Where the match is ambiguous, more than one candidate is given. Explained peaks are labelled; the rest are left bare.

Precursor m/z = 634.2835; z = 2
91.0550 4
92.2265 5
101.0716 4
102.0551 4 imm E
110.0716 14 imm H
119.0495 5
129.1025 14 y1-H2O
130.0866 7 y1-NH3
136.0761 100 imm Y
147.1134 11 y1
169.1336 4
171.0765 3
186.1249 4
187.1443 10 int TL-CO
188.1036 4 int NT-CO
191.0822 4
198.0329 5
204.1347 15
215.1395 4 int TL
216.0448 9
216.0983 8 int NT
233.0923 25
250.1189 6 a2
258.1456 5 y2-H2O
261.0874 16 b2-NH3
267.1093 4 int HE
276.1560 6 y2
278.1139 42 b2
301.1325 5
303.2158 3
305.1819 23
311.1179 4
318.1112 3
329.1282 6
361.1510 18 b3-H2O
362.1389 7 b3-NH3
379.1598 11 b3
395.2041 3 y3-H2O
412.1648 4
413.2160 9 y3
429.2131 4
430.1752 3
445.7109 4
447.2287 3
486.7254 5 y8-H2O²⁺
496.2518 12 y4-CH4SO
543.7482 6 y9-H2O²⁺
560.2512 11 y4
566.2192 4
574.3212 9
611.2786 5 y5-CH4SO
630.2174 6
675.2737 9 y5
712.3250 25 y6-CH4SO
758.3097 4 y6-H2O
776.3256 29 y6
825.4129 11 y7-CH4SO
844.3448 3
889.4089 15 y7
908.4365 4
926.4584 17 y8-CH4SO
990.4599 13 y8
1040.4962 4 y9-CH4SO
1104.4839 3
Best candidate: YNTLTDM(ox)HEK
Conf.: high, 99%
Also possible: nothing close
Modifications: oxidation on M7
Monoisotopic mass: 1266.5551 Da
Precursor mass error: -2.1 ppm
Share of listed intensity explained: 72%
Bond coverage: 8 of 9
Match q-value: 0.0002
Observed mass: 1266.552 Da
Residues the ladder does not order: Y1-N2

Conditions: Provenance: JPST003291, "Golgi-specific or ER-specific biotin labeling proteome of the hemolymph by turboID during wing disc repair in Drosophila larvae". Taxon: Drosophila melanogaster. The study asks which fat body-derived humoral proteins, secreted through the Golgi, support wing imaginal disc repair in Drosophila larvae. Golgi-targeted (Mgat2-V5-TurboID), ER-targeted (BirA*G3-ER) or cytosolic (V5-TurboID) biotin ligases were expressed in the fat body. Biotinylated hemolymph proteins were profiled at 0 h and 6 h after genetic wing disc ablation, or without ablation, in three biological replicates. Experimental condition: material: larval hemolymph; genotype: fat body Mgat2-V5-TurboID (Golgi-targeted); treatment: wing disc ablation. Digested with trypsin. Recorded with HCD fragmentation (instrument: Q Exactive).